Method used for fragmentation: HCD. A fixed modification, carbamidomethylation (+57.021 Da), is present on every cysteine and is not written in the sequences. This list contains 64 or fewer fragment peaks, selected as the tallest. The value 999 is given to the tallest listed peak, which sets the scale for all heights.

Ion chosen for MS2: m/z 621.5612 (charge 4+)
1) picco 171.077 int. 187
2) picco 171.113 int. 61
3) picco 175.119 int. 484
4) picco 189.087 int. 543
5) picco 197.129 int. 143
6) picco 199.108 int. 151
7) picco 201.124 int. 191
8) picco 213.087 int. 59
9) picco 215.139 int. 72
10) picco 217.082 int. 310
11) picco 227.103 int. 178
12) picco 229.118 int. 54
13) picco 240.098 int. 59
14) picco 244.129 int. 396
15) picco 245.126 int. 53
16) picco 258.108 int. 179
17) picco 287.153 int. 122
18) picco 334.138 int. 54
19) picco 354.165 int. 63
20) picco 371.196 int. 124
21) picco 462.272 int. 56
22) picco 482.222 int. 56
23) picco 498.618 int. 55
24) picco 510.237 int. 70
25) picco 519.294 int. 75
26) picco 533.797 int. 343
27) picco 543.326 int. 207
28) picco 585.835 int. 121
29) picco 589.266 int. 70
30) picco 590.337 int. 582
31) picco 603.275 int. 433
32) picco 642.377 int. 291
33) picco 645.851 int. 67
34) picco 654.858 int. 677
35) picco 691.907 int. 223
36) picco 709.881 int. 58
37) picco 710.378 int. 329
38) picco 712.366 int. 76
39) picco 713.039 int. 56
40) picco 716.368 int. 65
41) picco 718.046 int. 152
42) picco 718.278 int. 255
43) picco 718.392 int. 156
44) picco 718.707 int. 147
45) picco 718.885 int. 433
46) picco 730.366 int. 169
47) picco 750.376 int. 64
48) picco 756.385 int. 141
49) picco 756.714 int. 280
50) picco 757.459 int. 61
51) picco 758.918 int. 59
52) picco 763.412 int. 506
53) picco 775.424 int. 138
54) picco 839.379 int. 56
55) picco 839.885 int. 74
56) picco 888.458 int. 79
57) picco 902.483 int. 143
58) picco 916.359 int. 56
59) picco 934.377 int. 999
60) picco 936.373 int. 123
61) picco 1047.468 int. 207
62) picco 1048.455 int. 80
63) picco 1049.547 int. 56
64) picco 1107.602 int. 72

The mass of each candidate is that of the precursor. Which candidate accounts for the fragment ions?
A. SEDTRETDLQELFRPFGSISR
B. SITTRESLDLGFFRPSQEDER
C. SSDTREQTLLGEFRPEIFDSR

A = SEDTRETDLQELFRPFGSISR. b and y ions that find a matching peak: 15 for A, 2 for B and 1 for C.

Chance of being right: 0.99
Peak labels: 175.119 is y1, 189.087 is a2, 201.124 is int(SI), 217.082 is b2, 229.118 is int(DL), 240.098 is int(QE-H2O), 245.126 is y2-NH3, 258.108 is int(QE), 371.196 is int(LQE), 462.272 is y4, 519.294 is y5, 533.797 is y9^2, 589.266 is b5, 590.337 is y10^2, 645.851 is y11-H2O^2, 654.858 is y11^2, 709.881 is y12-H2O^2, 710.378 is y12-NH3^2, 718.046 is y18^3, 718.885 is y12^2, 756.385 is y19^3, 756.714 is y19^3 isotope, 763.412 is y7, 775.424 is y13^2, 902.483 is y8-NH3, 916.359 is b8-H2O, 934.377 is b8, 1047.468 is b9, 1049.547 is y9-NH3